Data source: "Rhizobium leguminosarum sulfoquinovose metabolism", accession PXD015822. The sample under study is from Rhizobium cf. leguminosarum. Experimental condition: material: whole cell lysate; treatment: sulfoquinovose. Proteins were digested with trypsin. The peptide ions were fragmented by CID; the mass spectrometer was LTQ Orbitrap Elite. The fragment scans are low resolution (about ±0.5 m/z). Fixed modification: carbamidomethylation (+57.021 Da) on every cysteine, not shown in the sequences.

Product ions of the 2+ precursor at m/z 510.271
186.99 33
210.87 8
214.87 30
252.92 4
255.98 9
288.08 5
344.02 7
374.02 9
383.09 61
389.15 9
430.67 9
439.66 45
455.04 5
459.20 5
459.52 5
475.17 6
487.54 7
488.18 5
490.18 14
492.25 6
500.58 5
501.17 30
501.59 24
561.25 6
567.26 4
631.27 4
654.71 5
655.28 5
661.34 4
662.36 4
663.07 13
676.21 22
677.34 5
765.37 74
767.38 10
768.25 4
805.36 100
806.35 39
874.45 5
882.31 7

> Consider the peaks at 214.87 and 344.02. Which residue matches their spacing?
The peaks are 129.15 apart, matching glutamate (E) with residue mass 129.04.

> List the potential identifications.
TLEDATTIR (0.99)

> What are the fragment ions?
186.99 a2, 214.87 b2, 288.08 y2, 344.02 b3, 389.15 y3, 459.20 b4, 490.18 y4, 501.17 p-H2O²⁺, 561.25 y5, 631.27 b6, 676.21 y6, 677.34 y6 M+1, 805.36 y7, 806.35 y7 M+1

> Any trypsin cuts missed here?
No, none.